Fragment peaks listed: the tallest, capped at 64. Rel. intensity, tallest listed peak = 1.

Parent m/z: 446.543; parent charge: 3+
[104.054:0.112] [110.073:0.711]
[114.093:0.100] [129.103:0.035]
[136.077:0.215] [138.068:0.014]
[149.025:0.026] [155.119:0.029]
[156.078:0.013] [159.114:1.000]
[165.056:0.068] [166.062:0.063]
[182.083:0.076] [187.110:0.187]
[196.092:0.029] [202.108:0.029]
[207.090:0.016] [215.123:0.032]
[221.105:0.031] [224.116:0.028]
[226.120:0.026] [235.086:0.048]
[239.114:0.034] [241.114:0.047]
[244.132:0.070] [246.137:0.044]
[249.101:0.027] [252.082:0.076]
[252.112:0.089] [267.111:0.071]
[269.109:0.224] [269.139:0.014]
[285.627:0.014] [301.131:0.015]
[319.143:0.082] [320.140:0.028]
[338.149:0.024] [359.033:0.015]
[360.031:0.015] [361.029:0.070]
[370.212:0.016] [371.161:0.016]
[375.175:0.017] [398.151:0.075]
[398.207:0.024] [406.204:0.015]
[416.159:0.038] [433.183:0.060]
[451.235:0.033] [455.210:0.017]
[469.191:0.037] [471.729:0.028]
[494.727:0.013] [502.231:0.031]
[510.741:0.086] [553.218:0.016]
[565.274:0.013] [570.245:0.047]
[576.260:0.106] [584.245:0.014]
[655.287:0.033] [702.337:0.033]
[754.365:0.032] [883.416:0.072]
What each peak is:
* 104.054 = immonium M
* 110.073 = immonium H
* 136.077 = immonium Y
* 159.114 = a2
* 182.083 = y1
* 187.110 = b2
* 224.116 = int HN-CO
* 239.114 = int HE-CO
* 241.114 = int MH-CO
* 249.101 = int HE-H2O
* 252.112 = int HN
* 267.111 = int HE
* 269.109 = int MH
* 285.627 = y4^2
* 301.131 = y2-H2O
* 319.143 = y2
* 320.140 = int HEA-H2O
* 338.149 = int HEA
* 398.151 = int MHE
* 416.159 = y3-NH3
* 433.183 = y3
* 451.235 = int HEAL
* 455.210 = b4
* 469.191 = int MHEA
* 502.231 = y8-NH3^2
* 510.741 = y8^2
* 553.218 = y4-NH3
* 570.245 = y4
* 576.260 = y9^2
* 584.245 = b5
* 655.287 = b6
* 754.365 = y6
* 883.416 = y7
Best candidate: SVMHEALHNHY
Confidence: 0.99
Calculated mass: 1336.5983 Da
Share of listed intensity explained: 78%
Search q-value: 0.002
Termini: one end was not made by the enzyme
Order not fixed by the main ion series: S1-V2

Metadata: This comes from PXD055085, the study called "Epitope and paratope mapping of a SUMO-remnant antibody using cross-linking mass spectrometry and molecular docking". Sample source (organism): Oryctolagus sp. 'Rabbit_OD'. The sample: material: purified SUMO-remnant antibody; treatment: cross-linked with NQTGG peptide (DSS). The enzyme used for digestion was chymotrypsin.